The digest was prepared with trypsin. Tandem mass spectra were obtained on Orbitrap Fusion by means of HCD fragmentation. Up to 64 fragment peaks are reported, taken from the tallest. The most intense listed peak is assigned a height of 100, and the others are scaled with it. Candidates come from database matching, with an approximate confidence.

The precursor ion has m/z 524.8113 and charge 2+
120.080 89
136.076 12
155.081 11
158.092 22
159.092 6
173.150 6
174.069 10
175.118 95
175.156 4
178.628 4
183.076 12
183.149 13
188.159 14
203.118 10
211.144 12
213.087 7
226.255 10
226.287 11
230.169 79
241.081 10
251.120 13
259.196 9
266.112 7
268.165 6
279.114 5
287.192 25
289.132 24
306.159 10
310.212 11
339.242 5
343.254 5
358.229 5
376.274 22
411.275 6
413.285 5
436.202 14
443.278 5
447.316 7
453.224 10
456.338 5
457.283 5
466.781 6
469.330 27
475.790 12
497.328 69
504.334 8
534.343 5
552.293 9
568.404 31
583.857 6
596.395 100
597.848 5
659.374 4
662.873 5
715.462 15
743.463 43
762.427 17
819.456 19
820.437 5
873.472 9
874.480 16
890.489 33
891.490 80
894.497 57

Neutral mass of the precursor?
A neutral mass of 1047.608 Da follows from (m/z − 1.00728) × 2.

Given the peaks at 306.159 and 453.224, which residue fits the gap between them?
It works out to 147.065, which fits phenylalanine (F) (residue mass 147.068).

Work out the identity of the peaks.
175.118 = y1, 306.159 = y2, 453.224 = y3, 552.293 = y4, 762.427 = y6, 287.192 = b1, 497.328 = b3, 596.395 = b4, 743.463 = b5, 158.092 = y1-NH3, 289.132 = y2-NH3, 436.202 = y3-NH3, 259.196 = a1, 469.330 = a3, 568.404 = a4, 183.149 = internal PL-CO, 211.144 = internal PL, 251.120 = internal FM-CO, 279.114 = internal FM, 310.212 = internal PLV, 120.080 = imm. F, 230.169 = tag ion

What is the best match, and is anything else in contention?
[TMT6plex]-GPLVFMR
P(correct): 99%
Other contenders: none found

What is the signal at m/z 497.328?
mz=497.328; ion=b3; description=the first 3 residues (GPL), charge 1+

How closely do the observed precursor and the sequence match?
Theoretical m/z = 524.8124, thus error = -2.1 ppm.

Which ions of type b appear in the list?
b1, b3, b4 and b5.

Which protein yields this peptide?
Ribosome-releasing factor 2, mitochondrial (GFM2, Q969S9), residues 381 to 387.